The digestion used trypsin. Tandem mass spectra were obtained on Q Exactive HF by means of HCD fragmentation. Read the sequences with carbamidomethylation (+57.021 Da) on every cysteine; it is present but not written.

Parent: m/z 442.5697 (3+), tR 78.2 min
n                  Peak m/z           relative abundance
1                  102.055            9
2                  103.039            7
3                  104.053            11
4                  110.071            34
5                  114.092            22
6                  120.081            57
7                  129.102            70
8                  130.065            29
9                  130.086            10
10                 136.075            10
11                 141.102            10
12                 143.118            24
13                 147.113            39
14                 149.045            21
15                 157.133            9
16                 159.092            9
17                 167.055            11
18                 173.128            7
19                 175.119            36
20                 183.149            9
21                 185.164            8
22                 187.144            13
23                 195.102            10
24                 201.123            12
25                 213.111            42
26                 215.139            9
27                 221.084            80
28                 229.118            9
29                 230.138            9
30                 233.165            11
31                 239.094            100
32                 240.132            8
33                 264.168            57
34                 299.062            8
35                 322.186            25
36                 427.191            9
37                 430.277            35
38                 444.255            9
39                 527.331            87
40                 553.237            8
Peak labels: immonium H = 110.071, immonium W = 159.092, y1 = 175.119, int. PAA = 240.132, y5^2 = 264.168, b4 = 427.191, y4 = 430.277, y5 = 527.331
Top hit: TTHSWSVPAALR
Match confidence: strong
Chemical formula: C59H92N18O17 | Calculated monoisotopic mass: 1324.6888 Da | Precursor error: -1.1 ppm | Bond coverage: 4 of 11 | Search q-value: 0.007 | Neutral mass: 1324.687 Da | Residues the ladder does not order: T1-S4, W5-V7, A9-L11